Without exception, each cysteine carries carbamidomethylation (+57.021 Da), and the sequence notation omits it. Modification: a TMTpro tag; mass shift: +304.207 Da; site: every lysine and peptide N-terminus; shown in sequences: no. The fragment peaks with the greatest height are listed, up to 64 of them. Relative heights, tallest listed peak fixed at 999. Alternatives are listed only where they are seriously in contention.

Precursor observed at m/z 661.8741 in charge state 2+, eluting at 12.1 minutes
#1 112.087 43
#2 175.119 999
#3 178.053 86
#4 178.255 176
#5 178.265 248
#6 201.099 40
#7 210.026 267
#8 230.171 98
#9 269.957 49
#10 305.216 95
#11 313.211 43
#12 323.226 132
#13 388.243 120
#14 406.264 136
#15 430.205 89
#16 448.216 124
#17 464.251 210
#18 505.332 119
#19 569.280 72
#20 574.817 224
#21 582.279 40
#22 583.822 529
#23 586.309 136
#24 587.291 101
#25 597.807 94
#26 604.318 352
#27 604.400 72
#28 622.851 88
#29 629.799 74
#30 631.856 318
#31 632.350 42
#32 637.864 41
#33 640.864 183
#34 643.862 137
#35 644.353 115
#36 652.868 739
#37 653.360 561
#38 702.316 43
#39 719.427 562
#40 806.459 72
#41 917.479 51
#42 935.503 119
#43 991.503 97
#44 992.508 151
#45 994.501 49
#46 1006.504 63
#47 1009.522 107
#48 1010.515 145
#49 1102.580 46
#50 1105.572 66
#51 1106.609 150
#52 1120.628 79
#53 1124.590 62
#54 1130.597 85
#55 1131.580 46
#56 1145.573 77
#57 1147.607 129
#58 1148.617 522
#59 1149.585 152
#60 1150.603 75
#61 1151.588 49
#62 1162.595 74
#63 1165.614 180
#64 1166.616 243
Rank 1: TVVDSEGRR (confidence 99%)
Mass error: +4.7 ppm | Bond coverage: 7 of 8 | Source protein: HCLS1-associated protein X-1 (Hax1, O35387) | Residues: 229-237 | Precursor neutral mass: 1321.734 Da | Order not fixed by the main ion series: G7-R8
Explained peaks:
- 175.119: y1+
- 388.243: y3+
- 604.318: y5+
- 917.479: y8+
- 406.264: b1+
- 505.332: b2+
- 604.400: b3+
- 719.427: b4+
- 806.459: b5+
- 935.503: b6+
- 1148.617: b8+
- 574.817: b8++
- 313.211: y2-H2O+
- 586.309: y5-H2O+
- 587.291: y5-NH3+
- 702.316: y6-NH3+
- 1120.628: a8+
- 652.868: parent-H2O++
- 653.360: parent-NH3++
- 430.205: internal SEGR
- 112.087: Imm-R-NH3
- 305.216: intact tag

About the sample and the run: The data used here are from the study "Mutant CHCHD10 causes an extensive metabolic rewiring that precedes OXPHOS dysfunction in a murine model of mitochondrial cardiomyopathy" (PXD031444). Sample origin: Mus musculus. Conditions of this sample: material: heart. The proteins were cleaved with trypsin. Acquisition: HCD on Orbitrap Fusion Lumos.